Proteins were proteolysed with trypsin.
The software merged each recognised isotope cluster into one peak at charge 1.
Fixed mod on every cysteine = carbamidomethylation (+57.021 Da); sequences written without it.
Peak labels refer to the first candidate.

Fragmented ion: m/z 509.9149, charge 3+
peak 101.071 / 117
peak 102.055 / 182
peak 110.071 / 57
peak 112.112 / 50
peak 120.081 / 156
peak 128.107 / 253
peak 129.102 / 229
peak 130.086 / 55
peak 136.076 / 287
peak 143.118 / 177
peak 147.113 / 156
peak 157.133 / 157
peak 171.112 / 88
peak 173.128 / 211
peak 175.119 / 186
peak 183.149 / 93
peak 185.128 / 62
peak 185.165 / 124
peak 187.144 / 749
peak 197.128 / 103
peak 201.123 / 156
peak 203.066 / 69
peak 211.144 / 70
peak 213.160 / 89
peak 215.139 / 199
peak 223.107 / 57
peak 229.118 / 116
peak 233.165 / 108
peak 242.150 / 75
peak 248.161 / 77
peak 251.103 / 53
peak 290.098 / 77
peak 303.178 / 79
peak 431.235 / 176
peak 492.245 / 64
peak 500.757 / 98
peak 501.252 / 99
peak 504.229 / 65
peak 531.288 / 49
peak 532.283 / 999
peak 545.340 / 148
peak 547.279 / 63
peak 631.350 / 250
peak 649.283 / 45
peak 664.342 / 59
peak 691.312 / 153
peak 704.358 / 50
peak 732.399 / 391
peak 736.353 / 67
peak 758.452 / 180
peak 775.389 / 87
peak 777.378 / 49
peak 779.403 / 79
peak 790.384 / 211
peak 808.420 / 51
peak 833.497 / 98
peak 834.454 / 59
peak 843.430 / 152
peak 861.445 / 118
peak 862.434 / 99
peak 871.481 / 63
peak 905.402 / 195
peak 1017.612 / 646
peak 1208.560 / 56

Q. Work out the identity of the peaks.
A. {"175.119": "y1 +R", "303.178": "y2 +Q", "431.235": "y3 +Q", "532.283": "y4 +T", "631.350": "y5 +V", "732.399": "y6 +T", "861.445": "y7 +E", "215.139": "b2 +TI", "504.229": "b5 +SDS", "843.430": "y7-H2O", "1208.560": "y10-H2O", "197.128": "b2-H2O", "649.283": "b6-H2O", "187.144": "a2", "173.128": "internal-IS-CO", "201.123": "internal-IS", "203.066": "internal-SD", "223.107": "internal-SY-CO", "251.103": "internal-SY", "290.098": "internal-SDS", "101.071": "imm(Q)", "102.055": "imm(E)", "136.076": "imm(Y)"}

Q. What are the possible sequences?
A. TISDSYETVTQQR (confidence 0.99)

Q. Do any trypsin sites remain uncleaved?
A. It has none.